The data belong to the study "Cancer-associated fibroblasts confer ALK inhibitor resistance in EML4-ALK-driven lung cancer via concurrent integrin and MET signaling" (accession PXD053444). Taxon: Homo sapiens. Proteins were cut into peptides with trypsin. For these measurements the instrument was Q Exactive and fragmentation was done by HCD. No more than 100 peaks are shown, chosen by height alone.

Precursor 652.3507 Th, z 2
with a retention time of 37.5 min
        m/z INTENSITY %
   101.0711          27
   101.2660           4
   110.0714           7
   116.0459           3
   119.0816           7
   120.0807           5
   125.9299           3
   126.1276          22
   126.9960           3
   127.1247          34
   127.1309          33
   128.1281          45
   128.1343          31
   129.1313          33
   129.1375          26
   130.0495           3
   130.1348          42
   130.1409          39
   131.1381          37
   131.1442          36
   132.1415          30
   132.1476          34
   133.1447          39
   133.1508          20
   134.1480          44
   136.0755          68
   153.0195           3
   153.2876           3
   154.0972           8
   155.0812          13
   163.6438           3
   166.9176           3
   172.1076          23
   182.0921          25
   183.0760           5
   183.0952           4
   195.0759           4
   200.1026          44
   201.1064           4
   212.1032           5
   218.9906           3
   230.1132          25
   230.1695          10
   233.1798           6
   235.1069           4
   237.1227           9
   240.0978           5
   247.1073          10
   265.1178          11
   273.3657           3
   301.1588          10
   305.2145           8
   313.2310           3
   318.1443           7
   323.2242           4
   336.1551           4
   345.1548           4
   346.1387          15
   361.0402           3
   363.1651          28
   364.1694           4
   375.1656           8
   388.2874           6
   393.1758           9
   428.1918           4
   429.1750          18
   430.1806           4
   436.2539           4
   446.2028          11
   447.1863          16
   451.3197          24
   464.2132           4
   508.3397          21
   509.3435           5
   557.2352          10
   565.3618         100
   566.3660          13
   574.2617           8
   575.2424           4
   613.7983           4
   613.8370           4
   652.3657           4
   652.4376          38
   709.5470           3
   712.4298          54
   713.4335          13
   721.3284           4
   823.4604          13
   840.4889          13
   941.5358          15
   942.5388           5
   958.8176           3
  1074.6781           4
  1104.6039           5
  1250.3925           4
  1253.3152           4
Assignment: QAYTQFGGK[+304.2071]
Conf.: high
Modified residues: a TMTpro tag on K9
Monoisotopic mass: 1302.6893 Da
Mass error: -1.9 ppm
Share of listed intensity explained: 84%
Bond coverage: 7 of 8
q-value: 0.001
Species: Homo sapiens
Residues the ladder does not order: Q1-A2
Identified fragments: 451.32 = y(1) +K[+304.2071], 508.34 = y(2) +G, 565.36 = y(3) +G, 712.43 = y(4) +F, 840.49 = y(5) +Q, 941.54 = y(6) +T, 1104.60 = y(7) +Y, 200.10 = b(2) +QA, 363.17 = b(3) +Y, 464.21 = b(4) +T, 823.46 = y(5)-NH3, 182.09 = b(2)-H2O, 183.08 = b(2)-NH3, 345.15 = b(3)-H2O, 346.14 = b(3)-NH3, 446.20 = b(4)-H2O, 447.19 = b(4)-NH3, 574.26 = b(5)-H2O, 575.24 = b(5)-NH3, 721.33 = b(6)-H2O, 101.07 = a(1), 172.11 = a(2), 212.10 = internal-TQ-H2O, 230.11 = internal-TQ, 235.11 = internal-AY, 237.12 = internal-YT-CO, 247.11 = internal-YT-H2O, 265.12 = internal-YT, 318.14 = internal-AYT-H2O, 336.16 = internal-AYT, 375.17 = internal-YTQ-H2O, 393.18 = internal-YTQ, 120.08 = immonium F, 136.08 = immonium Y, 305.21 = tag ion, 126.13 = reporter, 127.12 = reporter, 127.13 = reporter, 128.13 = reporter, 128.13 = reporter, 129.13 = reporter, 129.14 = reporter, 130.13 = reporter, 130.14 = reporter, 131.14 = reporter, 131.14 = reporter, 132.14 = reporter, 132.15 = reporter, 133.14 = reporter, 133.15 = reporter, 134.15 = reporter, 183.10 = b(2)-H2O isotope, 201.11 = b(2) isotope, 364.17 = b(3) isotope, 509.34 = y(2) isotope, 566.37 = y(3) isotope, 713.43 = y(4) isotope, 942.54 = y(6) isotope